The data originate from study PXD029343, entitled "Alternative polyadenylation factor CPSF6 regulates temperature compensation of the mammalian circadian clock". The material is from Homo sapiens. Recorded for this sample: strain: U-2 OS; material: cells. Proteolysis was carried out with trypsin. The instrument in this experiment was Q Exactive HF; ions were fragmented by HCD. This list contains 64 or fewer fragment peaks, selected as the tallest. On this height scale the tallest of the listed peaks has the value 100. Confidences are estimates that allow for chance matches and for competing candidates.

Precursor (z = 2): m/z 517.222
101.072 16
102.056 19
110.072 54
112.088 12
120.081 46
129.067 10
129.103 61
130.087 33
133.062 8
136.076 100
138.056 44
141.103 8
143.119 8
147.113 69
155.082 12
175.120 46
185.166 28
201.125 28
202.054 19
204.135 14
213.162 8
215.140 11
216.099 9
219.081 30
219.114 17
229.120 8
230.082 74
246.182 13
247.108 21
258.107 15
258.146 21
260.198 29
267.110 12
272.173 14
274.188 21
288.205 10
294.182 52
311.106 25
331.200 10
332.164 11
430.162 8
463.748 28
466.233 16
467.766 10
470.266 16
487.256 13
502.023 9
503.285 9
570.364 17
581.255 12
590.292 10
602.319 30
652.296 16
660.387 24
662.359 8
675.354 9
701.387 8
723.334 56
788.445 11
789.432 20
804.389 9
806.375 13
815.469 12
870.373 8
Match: YM[+15.9949]AADGDFK
ID confidence: almost certain, 99%
Competing matches: nothing close
Bonds covered: 7 of 8
Taxon: Homo sapiens
Termini: one end was not made by the enzyme
Residues whose order the peaks leave open: G6-D7
Labelled peaks: y1 (147.113), y2 (294.182), y4 (466.233), y5 (581.255), y6 (652.296), y7 (723.334), y8 (870.373), b2 (311.106), y1-H2O (129.103), y1-NH3 (130.087), y8-CH4SO (806.375), b2-CH4SO (247.108), int. AAD (258.107), imm. F (120.081), imm. Y (136.076)